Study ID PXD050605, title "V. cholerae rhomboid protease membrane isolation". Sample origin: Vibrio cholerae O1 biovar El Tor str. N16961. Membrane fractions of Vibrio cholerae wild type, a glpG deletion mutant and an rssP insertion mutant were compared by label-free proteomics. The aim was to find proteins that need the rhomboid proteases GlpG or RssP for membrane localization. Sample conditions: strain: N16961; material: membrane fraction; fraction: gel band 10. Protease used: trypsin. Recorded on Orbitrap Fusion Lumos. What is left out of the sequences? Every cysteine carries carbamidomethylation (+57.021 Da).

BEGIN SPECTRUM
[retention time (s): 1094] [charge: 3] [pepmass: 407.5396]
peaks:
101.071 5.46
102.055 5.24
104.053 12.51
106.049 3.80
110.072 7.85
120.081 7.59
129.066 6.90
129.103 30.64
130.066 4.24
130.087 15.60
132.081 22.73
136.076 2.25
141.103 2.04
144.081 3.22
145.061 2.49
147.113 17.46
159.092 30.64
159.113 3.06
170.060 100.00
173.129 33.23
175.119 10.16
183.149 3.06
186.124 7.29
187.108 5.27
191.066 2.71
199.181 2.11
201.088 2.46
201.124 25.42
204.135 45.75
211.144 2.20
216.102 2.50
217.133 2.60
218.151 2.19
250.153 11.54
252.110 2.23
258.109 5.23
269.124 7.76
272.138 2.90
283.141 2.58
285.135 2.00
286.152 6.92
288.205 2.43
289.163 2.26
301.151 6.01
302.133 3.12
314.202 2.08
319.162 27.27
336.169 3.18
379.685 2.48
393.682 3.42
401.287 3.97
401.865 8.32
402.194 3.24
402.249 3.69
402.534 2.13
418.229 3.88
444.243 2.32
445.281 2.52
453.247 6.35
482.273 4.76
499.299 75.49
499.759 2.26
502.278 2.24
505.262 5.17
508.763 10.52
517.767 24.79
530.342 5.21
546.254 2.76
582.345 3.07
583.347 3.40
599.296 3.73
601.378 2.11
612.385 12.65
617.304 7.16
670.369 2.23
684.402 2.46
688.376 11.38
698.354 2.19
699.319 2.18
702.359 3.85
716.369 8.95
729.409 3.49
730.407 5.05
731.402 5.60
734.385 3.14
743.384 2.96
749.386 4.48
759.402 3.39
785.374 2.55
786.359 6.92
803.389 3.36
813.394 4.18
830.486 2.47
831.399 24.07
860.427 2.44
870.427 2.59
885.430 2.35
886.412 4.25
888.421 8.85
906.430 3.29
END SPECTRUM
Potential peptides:
1) WERPFSVDGK [99%]
Mods: none
Share of listed intensity explained: 34%
Bonds covered: 8 of 9
Order not fixed by the main ion series: P4-F5
Peak assignments: imm. E = 102.055 | imm. F = 120.081 | y1-H2O = 129.103 | y1-NH3 = 130.087 | y1 = 147.113 | imm. W = 159.092 | y2-H2O = 186.124 | y2-NH3 = 187.108 | y2 = 204.135 | y3-H2O = 301.151 | y3-NH3 = 302.133 | y3 = 319.162 | b6-NH3++ = 393.682 | precursor-NH3+++ = 401.865 | b6++ = 402.194 | y4 = 418.229 | y8++ = 453.247 | y5 = 505.262 | y9-H2O++ = 508.763 | y9++ = 517.767 | int. PFSVD = 546.254 | y7 = 749.386 | b6-H2O = 785.374 | b6-NH3 = 786.359 | b6 = 803.389 | b7-NH3 = 885.430